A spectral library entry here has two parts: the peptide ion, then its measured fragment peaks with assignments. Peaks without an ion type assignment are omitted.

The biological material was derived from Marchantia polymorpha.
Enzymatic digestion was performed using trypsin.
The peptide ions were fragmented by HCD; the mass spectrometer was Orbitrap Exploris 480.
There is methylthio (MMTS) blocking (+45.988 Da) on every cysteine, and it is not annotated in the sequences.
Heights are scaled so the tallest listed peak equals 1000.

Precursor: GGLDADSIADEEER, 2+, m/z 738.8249
-----
#1 143.118|60 [internal GL-CO]
#2 159.076|64 [internal DA-CO]
#3 171.112|42 [internal GL]
#4 175.119|178 [y1]
#5 183.113|39 [internal SI-H2O]
#6 187.071|79 [internal DA]
#7 200.139|34 [a3]
#8 201.123|37 [internal SI]
#9 228.134|203 [b3]
#10 229.118|154 [internal LD]
#11 256.093|28 [internal ADS-H2O]
#12 274.103|27 [internal ADS]
#13 286.139|70 [internal GLD]
#14 287.135|23 [y2-NH3]
#15 300.154|33 [internal LDA]
#16 302.098|69 [internal DAD]
#17 304.161|168 [y2]
#18 315.166|32 [a4]
#19 325.150|55 [b4-H2O]
#20 343.160|217 [b4]
#21 386.202|79 [a5]
#22 389.128|37 [internal DADS]
#23 396.188|30 [b5-H2O]
#24 414.197|83 [b5]
#25 415.179|28 [internal LDAD]
#26 433.203|112 [y3]
#27 511.214|46 [b6-H2O]
#28 529.223|38 [b6]
#29 544.234|35 [y4-H2O]
#30 562.245|311 [y4]
#31 598.243|43 [b7-H2O]
#32 616.256|51 [b7]
#33 660.243|28 [y5-NH3]
#34 677.272|269 [y5]
#35 731.283|27 [y6-NH3]
#36 748.309|1000 [y6]
#37 861.392|374 [y7]
#38 930.415|30 [y8-H2O]
#39 948.425|771 [y8]
#40 1045.442|58 [y9-H2O]
#41 1063.451|766 [y9]
#42 1116.475|42 [y10-H2O]
#43 1134.489|472 [y10]
#44 1231.502|55 [y11-H2O]
#45 1249.516|441 [y11]
-----
Probability correct: 99%

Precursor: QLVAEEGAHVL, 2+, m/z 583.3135
-----
#1 129.066|121 [internal GA]
#2 143.118|141 [internal VA-CO]
#3 171.112|102 [internal VA]
#4 173.092|139 [internal AE-CO]
#5 201.087|175 [internal AE]
#6 209.140|120 [internal HV-CO]
#7 214.155|1000 [a2]
#8 224.139|413 [b2-H2O]
#9 225.123|90 [b2-NH3]
#10 231.169|90 [y2]
#11 237.135|198 [internal HV]
#12 242.149|492 [b2]
#13 266.124|183 [internal GAH]
#14 323.209|135 [b3-H2O]
#15 324.191|426 [b3-NH3]
#16 341.218|208 [b3]
#17 365.192|130 [internal GAHV]
#18 368.229|448 [y3]
#19 395.166|132 [internal EGAH]
#20 395.227|91 [b4-NH3]
#21 459.226|499 [b9-H2O++]
#22 496.287|175 [y5]
#23 574.310|117 [prec-H2O++]
#24 607.319|92 [y6-H2O]
#25 625.326|202 [y6]
#26 709.350|179 [b7-H2O]
#27 736.360|132 [y7-H2O]
#28 754.370|266 [y7]
#29 780.386|516 [b8-H2O]
#30 807.396|111 [y8-H2O]
#31 825.408|557 [y8]
#32 924.476|392 [y9]
-----
Probability correct: 99%